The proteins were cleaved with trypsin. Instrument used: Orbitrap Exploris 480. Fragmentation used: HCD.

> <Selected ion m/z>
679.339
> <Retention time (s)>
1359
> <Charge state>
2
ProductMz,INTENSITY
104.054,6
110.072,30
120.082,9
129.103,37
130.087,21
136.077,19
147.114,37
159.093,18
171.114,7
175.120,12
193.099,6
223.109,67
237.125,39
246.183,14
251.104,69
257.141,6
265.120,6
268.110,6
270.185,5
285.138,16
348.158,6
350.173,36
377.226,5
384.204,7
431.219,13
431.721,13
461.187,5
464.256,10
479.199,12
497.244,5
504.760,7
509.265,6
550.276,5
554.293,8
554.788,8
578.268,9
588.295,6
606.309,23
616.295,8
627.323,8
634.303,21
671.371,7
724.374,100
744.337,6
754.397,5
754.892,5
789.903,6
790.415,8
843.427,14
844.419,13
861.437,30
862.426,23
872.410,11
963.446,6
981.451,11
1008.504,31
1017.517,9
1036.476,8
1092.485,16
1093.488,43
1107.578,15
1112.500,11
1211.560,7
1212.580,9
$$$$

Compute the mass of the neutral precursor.
It is 1356.663 Da, since (m/z − 1.00728) × 2 gives that value.

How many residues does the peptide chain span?
Number of residues: 11.

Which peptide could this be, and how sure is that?
SYVFHPYSMVK (confidence 99%)

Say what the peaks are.
104.054	imm(M)
110.072	imm(H)
120.082	imm(F)
129.103	y1-H2O
130.087	y1-NH3
136.077	imm(Y)
147.114	y1
223.109	a2
246.183	y2
251.104	b2
257.141	internal FH-CO
285.138	internal FH
348.158	internal PYS
350.173	b3
377.226	y3
384.204	internal VFH
431.219	y7(2+)
431.721	y7(2+)+i
464.256	y4
479.199	internal PYSM
497.244	b4
504.760	y8(2+)
554.293	y9(2+)
578.268	internal PYSMV
606.309	a5
616.295	b5-H2O
627.323	y5
634.303	b5
724.374	y6
843.427	y7-H2O
844.419	y7-NH3
861.437	y7
963.446	b8-H2O
981.451	b8
1008.504	y8
1107.578	y9
1112.500	b9
1211.560	b10

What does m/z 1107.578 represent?
Ion: y9. m/z: 1107.578. Corresponds to the last 9 residues (VFHPYSMVK), charge 1+.

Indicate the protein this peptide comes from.
Peptide chain release factor 2 (prfB, A0A8S0Y1N3), residues 289 to 299.